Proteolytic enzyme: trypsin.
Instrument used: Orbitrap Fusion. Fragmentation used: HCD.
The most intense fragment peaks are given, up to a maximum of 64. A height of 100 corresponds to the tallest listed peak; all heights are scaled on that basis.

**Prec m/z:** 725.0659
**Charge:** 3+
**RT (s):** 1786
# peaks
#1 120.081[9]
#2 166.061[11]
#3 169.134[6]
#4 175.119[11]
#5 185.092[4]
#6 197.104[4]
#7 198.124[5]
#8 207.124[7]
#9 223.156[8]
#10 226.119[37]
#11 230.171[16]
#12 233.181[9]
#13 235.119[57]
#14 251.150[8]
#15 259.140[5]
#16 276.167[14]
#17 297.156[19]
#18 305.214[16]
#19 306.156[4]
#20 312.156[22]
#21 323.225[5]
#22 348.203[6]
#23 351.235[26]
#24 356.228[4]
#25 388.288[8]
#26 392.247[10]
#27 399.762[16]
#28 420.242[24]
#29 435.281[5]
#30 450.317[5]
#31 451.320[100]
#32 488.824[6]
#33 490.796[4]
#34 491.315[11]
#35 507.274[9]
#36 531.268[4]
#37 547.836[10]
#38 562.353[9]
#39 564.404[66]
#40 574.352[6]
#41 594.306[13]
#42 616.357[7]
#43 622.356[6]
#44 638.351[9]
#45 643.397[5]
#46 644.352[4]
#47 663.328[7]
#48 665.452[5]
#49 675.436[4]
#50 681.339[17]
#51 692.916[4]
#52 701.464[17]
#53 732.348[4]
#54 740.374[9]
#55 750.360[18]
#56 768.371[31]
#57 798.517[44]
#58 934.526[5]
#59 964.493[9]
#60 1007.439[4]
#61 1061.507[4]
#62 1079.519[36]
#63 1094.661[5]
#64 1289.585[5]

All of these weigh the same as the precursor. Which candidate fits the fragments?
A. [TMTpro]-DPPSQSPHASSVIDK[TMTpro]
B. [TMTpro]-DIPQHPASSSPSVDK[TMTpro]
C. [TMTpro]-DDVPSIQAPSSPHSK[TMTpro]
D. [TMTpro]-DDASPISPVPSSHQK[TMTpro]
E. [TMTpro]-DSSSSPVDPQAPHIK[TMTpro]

E, [TMTpro]-DSSSSPVDPQAPHIK[TMTpro]. The matched b and y ions number 2 for A, 2 for B, 2 for C, 2 for D and 16 for E.

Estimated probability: 99%
Matched peaks: 185.092 [int SP], 198.124 [int PQ-CO], 207.124 [int PH-CO], 223.156 [int HI-CO], 226.119 [int PQ], 235.119 [int PH], 251.150 [int HI], 297.156 [int PQA], 305.214 [tag ion], 306.156 [int APH], 312.156 [int PVD], 348.203 [int PHI], 351.235 [y3++], 392.247 [a1], 399.762 [y4++], 420.242 [b1], 435.281 [y5++], 451.320 [y1], 490.796 [y6-NH3++], 507.274 [b2], 531.268 [int PQAPH], 547.836 [y7++], 564.404 [y2], 594.306 [b3], 644.352 [int PQAPHI], 663.328 [b4-H2O], 681.339 [b4], 701.464 [y3], 740.374 [a5], 750.360 [b5-H2O], 768.371 [b5], 798.517 [y4], 964.493 [b7], 1061.507 [b8-H2O], 1079.519 [b8], 1094.661 [y7]